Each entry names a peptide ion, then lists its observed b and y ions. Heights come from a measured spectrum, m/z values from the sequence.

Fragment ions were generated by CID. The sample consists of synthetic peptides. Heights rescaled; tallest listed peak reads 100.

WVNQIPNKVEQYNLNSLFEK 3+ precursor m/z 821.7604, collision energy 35
    276.1554=8 = y2
    286.1550=14 = b2
    312.1736=2 = y5^2+
    369.1951=1 = y6^2+
    400.1979=9 = b3
    423.2238=27 = y3
    528.2565=21 = b4
    536.3079=8 = y4
    540.3035=6 = b9^2+
    564.2902=10 = y9^2+
    604.8248=10 = b10^2+
    623.3399=30 = y5
    628.3195=7 = y10^2+
    641.3406=100 = b5
    668.8541=23 = b11^2+
    737.3828=68 = y6
    738.3933=35 = b6
    742.3750=14 = y12^2+
    750.3857=10 = b12^2+
    806.4225=9 = y13^2+
    807.4072=29 = b13^2+
    850.4669=39 = y7
    852.4363=10 = b7
    863.4440=2 = y14^2+
    863.9492=46 = b14^2+
    920.9706=16 = b15^2+
    964.4867=56 = b16^2+
    964.5098=56 = y8
    980.5312=5 = b8
    1021.0287=6 = b17^2+
    1079.5996=14 = b9
    1094.5629=22 = b18^2+
    1127.5731=30 = y9
    1139.0973=5 = y19^2+
    1159.0842=19 = b19^2+
    1208.6422=9 = b10
    1255.6317=14 = y10
    1336.7008=4 = b11
    1384.6743=9 = y11
    1483.7427=2 = y12
    1499.7642=2 = b12
    1613.8070=1 = b13
    1726.8911=1 = b14
    1822.9333=1 = y15

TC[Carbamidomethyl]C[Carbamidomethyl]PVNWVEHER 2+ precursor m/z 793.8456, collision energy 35
    262.0856=12 = b2
    304.1616=6 = y2
    422.1162=9 = b3
    428.2090=1 = y6^2+
    441.2205=24 = y3
    485.2305=3 = y7^2+
    519.1690=10 = b4
    534.7647=5 = y8^2+
    570.2631=36 = y4
    583.2911=18 = y9^2+
    618.2374=10 = b5
    642.2684=2 = b10^2+
    663.3064=73 = y10^2+
    669.3315=25 = y5
    732.2803=9 = b6
    743.3217=10 = y11^2+
    855.4108=34 = y6
    918.3597=7 = b7
    969.4537=53 = y7
    1017.4281=9 = b8
    1068.5221=7 = y8
    1146.4707=4 = b9
    1165.5748=100 = y9
    1283.5295=9 = b10
    1325.6056=25 = y10
    1412.5721=9 = b11

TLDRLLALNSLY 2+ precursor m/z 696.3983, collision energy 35
    215.1390=1 = b2
    295.1652=9 = y2
    330.1660=1 = b3
    382.1973=9 = y3
    392.2398=1 = b7^2+
    448.7818=1 = b8^2+
    486.2671=2 = b4
    496.2402=31 = y4
    505.8033=6 = b9^2+
    531.8190=6 = y9^2+
    549.3193=63 = b10^2+
    589.3324=2 = y10^2+
    599.3511=8 = b5
    605.8613=60 = b11^2+
    609.3243=21 = y5
    645.8745=1 = y11^2+
    680.3614=20 = y6
    712.4352=60 = b6
    783.4723=40 = b7
    793.4454=5 = y7
    896.5564=100 = b8
    906.5295=1 = y8
    1010.5993=31 = b9
    1062.6306=2 = y9
    1097.6313=25 = b10
    1177.6576=4 = y10
    1210.7155=8 = b11
    1290.7416=1 = y11

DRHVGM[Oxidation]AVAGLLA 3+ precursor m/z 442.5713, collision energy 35
    203.1390=3 = y2
    205.1008=1 = b3^2+
    254.6350=1 = b4^2+
    272.1353=1 = b2
    283.1457=1 = b5^2+
    316.2231=1 = y3
    373.2445=1 = y4
    409.1942=1 = b3
    441.7162=1 = b8^2+
    477.2347=1 = b9^2+
    505.7455=3 = b10^2+
    508.2627=1 = b4
    543.3501=1 = y6
    562.2875=100 = b11^2+
    565.2841=1 = b5
    605.8399=1 = y12^2+
    614.3872=1 = y7
    618.8295=31 = b12^2+
    712.3195=1 = b6
    761.4226=1 = y8
    783.3566=1 = b7
    882.4250=1 = b8
    917.5125=1 = y10
    953.4622=1 = b9
    1010.4836=1 = b10
    1123.5677=1 = b11

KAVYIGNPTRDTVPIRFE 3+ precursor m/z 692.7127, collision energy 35
    200.1394=1 = b2
    226.1186=1 = y3^2+
    288.1812=1 = b5^2+
    295.1288=1 = y2
    299.2078=3 = b3
    331.1870=2 = y5^2+
    431.2451=1 = y7^2+
    451.2299=1 = y3
    462.2711=3 = b4
    550.8142=2 = b10^2+
    564.3140=1 = y4
    566.8091=1 = y9^2+
    575.3552=6 = b5
    608.3276=3 = b11^2+
    617.3329=1 = y10^2+
    632.3766=1 = b6
    658.8515=4 = b12^2+
    661.3668=26 = y5
    665.8593=9 = y11^2+
    708.3857=14 = b13^2+
    722.8808=3 = y12^2+
    746.4196=1 = b7
    751.3915=49 = y13^2+
    756.9121=1 = b14^2+
    760.4352=2 = y6
    807.9335=38 = y14^2+
    813.4541=1 = b15^2+
    843.4723=1 = b8
    861.4828=8 = y7
    889.4652=77 = y15^2+
    891.5047=3 = b16^2+
    938.9995=82 = y16^2+
    944.5200=1 = b9
    965.0389=1 = b17^2+
    974.5180=100 = y17^2+
    976.5098=4 = y8
    1100.6211=1 = b10
    1132.6110=1 = y9
    1215.6481=1 = b11
    1233.6586=1 = y10
    1316.6957=1 = b12
    1330.7114=1 = y11
    1415.7642=1 = b13
    1444.7543=1 = y12
    1501.7758=1 = y13

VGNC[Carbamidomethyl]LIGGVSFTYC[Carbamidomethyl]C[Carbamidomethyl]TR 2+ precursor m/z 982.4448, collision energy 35
    276.1666=1 = y2
    431.1707=1 = b4
    436.1973=6 = y3
    544.2548=5 = b5
    596.2279=18 = y4
    597.2575=5 = y9^2+
    625.7682=1 = y10^2+
    654.2790=1 = y11^2+
    657.3389=12 = b6
    714.3604=3 = b7
    759.2913=16 = y5
    767.3630=1 = y13^2+
    771.3818=4 = b8
    847.3784=3 = y14^2+
    860.3389=25 = y6
    870.4502=16 = b9
    932.9106=2 = y16^2+
    957.4822=4 = b10
    1007.4073=21 = y7
    1094.4393=80 = y8
    1104.5507=5 = b11
    1193.5078=11 = y9
    1205.5983=4 = b12
    1250.5293=24 = y10
    1307.5507=100 = y11
    1368.6616=3 = b13
    1420.6348=25 = y12
    1528.6923=1 = b14
    1533.7189=5 = y13
    1688.7229=1 = b15
    1693.7495=1 = y14
    1789.7706=1 = b16
    1864.8138=1 = y16

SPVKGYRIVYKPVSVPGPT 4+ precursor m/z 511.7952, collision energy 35
    185.0921=2 = b2
    217.1183=2 = y2
    274.1397=1 = y3
    284.1605=3 = b3
    301.1800=1 = b8^3+
    334.2028=1 = b9^3+
    371.1925=4 = y4
    394.7243=1 = b7^2+
    412.2554=3 = b4
    431.2556=2 = b11^3+
    441.2582=1 = y9^2+
    451.2664=1 = b8^2+
    463.6065=10 = b12^3+
    470.2609=1 = y5
    496.6293=33 = b13^3+
    525.6400=1 = b14^3+
    525.9680=1 = y14^3+
    557.2930=1 = y6
    558.6628=23 = b15^3+
    572.3240=1 = y11^2+
    582.3322=17 = b10^2+
    587.6735=1 = y16^3+
    591.0137=7 = b16^3+
    610.0208=100 = b17^3+
    628.8661=1 = y12^2+
    632.3402=2 = b6
    642.3718=8 = b18^3+
    646.3797=17 = b11^2+
    656.3614=1 = y7
    694.9061=1 = b12^2+
    706.9166=1 = y13^2+
    744.4403=2 = b13^2+
    753.4141=1 = y8
    787.9563=1 = b14^2+
    788.4413=1 = b7
    788.4483=1 = y14^2+
    837.4905=1 = b15^2+
    881.5091=1 = y9
    901.5254=1 = b8
    914.5276=1 = b17^2+
    1000.5938=1 = b9
    1163.6571=1 = b10

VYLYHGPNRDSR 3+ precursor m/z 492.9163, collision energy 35
    175.1190=1 = y1
    189.0926=1 = y3^2+
    262.1510=12 = y2
    263.1390=10 = b2
    267.1432=1 = y4^2+
    324.1646=1 = y5^2+
    367.1870=1 = b6^2+
    372.6910=1 = y6^2+
    376.2231=4 = b3
    377.1779=1 = y3
    401.2017=10 = y7^2+
    415.7134=1 = b7^2+
    469.7312=13 = y8^2+
    533.2791=1 = y4
    539.2864=1 = b4
    551.2629=24 = y9^2+
    607.8049=100 = y10^2+
    608.2989=100 = b10^2+
    647.3220=1 = y5
    651.8149=1 = b11^2+
    676.3453=2 = b5
    689.3365=24 = y11^2+
    733.3668=1 = b6
    744.3748=1 = y6
    801.3962=1 = y7
    830.4196=1 = b7
    1101.5184=1 = y9

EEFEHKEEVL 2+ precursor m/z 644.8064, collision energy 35
    231.1703=10 = y2
    259.0925=8 = b2
    309.1789=1 = y5^2+
    360.2129=4 = y3
    377.7083=4 = y6^2+
    400.6823=3 = b6^2+
    406.1609=2 = b3
    442.2296=7 = y7^2+
    465.2036=2 = b7^2+
    489.2555=5 = y4
    515.7639=31 = y8^2+
    529.7249=11 = b8^2+
    535.2035=5 = b4
    579.2591=100 = b9^2+
    580.2852=14 = y9^2+
    617.3505=23 = y5
    672.2624=9 = b5
    754.4094=23 = y6
    800.3574=7 = b6
    883.4520=8 = y7
    929.4000=3 = b7
    1030.5204=8 = y8
    1058.4425=13 = b8
    1157.5110=3 = b9
    1159.5630=1 = y9

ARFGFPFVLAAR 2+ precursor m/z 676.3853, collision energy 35
    228.1455=11 = b2
    246.1561=3 = y2
    317.1932=4 = y3
    338.6819=2 = b6^2+
    338.7107=2 = y6^2+
    375.2139=4 = b3
    387.2371=5 = y7^2+
    412.2161=2 = b7^2+
    430.2773=10 = y4
    432.2354=3 = b4
    460.7713=3 = y8^2+
    461.7503=12 = b8^2+
    489.2820=1 = y9^2+
    518.2924=11 = b9^2+
    529.3456=8 = y5
    553.8109=4 = b10^2+
    579.3038=13 = b5
    589.3295=5 = b11^2+
    640.8668=3 = y11^2+
    773.4669=100 = y7
    823.4250=12 = b7
    920.5353=14 = y8
    922.4934=32 = b8
    977.5567=31 = y9
    1035.5774=19 = b9
    1106.6145=15 = b10
    1124.6251=72 = y10
    1177.6517=29 = b11

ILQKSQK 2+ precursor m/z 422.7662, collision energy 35
    147.1128=11 = y1
    227.1754=32 = b2
    242.1681=4 = b4^2+
    275.1714=3 = y2
    309.6821=8 = y5^2+
    355.2340=13 = b3
    362.2034=21 = y3
    366.2242=37 = y6^2+
    483.3289=5 = b4
    490.2984=26 = y4
    570.3610=6 = b5
    618.3569=100 = y5
    698.4196=11 = b6
    731.4410=20 = y6